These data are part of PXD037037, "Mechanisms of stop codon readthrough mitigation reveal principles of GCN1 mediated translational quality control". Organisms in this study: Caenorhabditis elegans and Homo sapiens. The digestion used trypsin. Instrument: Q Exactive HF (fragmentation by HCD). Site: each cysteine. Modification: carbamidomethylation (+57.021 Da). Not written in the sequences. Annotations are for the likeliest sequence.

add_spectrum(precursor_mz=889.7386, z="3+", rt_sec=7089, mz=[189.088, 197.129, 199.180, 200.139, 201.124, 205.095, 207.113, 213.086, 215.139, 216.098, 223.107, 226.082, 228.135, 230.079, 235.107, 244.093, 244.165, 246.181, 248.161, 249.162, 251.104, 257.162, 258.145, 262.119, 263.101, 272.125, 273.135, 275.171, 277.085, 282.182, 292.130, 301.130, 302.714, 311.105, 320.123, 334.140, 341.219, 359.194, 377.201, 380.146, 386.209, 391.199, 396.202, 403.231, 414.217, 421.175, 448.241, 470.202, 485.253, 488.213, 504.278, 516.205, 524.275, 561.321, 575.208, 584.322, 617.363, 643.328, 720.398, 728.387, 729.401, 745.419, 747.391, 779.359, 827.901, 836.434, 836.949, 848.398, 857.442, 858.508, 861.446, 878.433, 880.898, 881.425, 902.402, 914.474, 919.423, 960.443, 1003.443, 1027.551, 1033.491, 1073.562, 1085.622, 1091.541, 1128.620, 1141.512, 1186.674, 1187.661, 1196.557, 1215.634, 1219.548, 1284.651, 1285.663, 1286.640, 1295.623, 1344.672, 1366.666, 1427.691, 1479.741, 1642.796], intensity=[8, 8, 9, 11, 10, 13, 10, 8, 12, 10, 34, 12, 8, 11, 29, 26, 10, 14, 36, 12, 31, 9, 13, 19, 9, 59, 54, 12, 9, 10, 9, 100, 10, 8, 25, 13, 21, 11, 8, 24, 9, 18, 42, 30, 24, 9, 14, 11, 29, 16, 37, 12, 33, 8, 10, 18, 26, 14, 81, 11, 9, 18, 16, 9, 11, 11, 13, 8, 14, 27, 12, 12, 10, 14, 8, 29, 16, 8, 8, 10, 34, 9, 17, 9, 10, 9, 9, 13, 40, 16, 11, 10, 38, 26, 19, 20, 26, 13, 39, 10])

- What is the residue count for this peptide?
  A total of 23 residues.

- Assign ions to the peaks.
  248.161 y2 | 377.201 y3 | 524.275 y4 | 720.398 y6 | 857.442 y7 | 914.474 y8 | 1027.551 y9 | 1128.620 y10 | 1215.634 y11 | 1344.672 y12 | 827.901 y14++ | 272.125 b3 | 359.194 y3-H2O | 516.205 b5-NH3

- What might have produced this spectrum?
  * VGDFNESTYYM[+15.9949]ESTLGHPVFETK - very high, 99%